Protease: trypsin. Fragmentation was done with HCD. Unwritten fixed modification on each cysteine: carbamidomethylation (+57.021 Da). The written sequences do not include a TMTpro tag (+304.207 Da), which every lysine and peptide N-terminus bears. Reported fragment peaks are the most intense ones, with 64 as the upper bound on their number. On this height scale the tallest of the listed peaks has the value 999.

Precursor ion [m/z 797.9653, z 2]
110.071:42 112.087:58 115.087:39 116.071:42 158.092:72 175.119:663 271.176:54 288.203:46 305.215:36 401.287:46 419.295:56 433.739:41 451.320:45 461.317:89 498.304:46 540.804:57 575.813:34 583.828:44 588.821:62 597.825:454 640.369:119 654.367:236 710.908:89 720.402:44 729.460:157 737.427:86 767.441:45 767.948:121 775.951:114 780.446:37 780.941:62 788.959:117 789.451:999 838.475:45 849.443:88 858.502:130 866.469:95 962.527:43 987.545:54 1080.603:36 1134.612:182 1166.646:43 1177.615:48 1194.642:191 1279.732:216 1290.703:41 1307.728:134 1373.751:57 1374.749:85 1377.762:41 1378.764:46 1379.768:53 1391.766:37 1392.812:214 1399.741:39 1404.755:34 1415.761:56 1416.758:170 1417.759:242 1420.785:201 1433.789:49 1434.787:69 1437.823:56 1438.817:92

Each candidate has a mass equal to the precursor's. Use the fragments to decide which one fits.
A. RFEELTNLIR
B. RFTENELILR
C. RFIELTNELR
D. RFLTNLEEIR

RFEELTNLIR (A).

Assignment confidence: confident
Peak labels: {"precursor-NH3^2": 789.451, "y_1": 175.119, "b_7^2": 597.825, "b_8^2": 654.367, "a_8": 1279.732, "b_7": 1194.642, "y_9": 1134.612, "y_6": 729.460, "b_8": 1307.728, "y_7": 858.502, "precursor-H2O^2": 788.959, "b_4": 866.469, "b_1": 461.317, "b_9^2": 710.908, "b_4-NH3": 849.443, "b_3": 737.427, "y_1-NH3": 158.092, "b_7-H2O^2": 588.821, "R-NH3 immonium": 112.087, "b_6^2": 540.804, "y_8": 987.545, "y_2-NH3": 271.176, "b_7-NH3": 1177.615, "y_3": 401.287, "y_2": 288.203, "y_4-NH3": 498.304, "a_4": 838.475, "b_3-NH3": 720.402, "b_5-NH3": 962.527, "a_7": 1166.646, "b_8-NH3": 1290.703, "intact tag": 305.215, "b_6": 1080.603}